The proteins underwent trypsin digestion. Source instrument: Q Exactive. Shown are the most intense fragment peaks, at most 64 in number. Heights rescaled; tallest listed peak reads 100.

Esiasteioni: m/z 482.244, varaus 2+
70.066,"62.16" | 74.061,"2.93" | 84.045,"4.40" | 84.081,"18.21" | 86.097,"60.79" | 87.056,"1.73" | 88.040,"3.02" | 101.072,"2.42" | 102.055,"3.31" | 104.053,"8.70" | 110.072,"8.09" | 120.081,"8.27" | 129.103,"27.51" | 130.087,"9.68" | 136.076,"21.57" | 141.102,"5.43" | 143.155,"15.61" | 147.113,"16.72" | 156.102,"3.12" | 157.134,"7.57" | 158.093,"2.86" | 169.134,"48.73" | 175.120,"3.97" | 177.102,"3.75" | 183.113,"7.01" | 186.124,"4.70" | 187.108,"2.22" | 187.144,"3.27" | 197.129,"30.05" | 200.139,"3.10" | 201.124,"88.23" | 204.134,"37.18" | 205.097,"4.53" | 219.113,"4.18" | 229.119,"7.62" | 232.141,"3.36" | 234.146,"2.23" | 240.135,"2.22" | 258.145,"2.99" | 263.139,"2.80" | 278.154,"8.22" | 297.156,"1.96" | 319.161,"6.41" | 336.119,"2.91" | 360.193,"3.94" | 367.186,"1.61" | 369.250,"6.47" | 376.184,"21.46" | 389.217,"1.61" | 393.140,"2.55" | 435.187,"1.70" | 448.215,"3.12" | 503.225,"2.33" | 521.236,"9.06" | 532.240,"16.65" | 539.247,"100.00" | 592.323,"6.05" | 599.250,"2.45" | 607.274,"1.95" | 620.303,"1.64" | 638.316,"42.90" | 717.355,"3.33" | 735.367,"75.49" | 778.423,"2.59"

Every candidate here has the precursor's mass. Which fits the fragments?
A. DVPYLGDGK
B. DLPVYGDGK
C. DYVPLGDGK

B
b and y ions matched: 4 for A, 8 for B and 4 for C.

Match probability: 0.99
Peak annotations: 147.113 -> y1; 204.134 -> y2; 319.161 -> y3; 376.184 -> y4; 539.247 -> y5; 638.316 -> y6; 735.367 -> y7; 229.119 -> b2; 129.103 -> y1-H2O; 130.087 -> y1-NH3; 186.124 -> y2-H2O; 187.108 -> y2-NH3; 521.236 -> y5-H2O; 620.303 -> y6-H2O; 717.355 -> y7-H2O; 88.040 -> a1; 201.124 -> a2; 169.134 -> internal PV-CO; 197.129 -> internal PV; 263.139 -> internal VY; 336.119 -> internal YGD; 360.193 -> internal PVY; 393.140 -> internal YGDG; 435.187 -> internal VYGD; 532.240 -> internal PVYGD; 70.066 -> immonium P; 84.081 -> immonium K-NH3; 86.097 -> immonium L/I; 136.076 -> immonium Y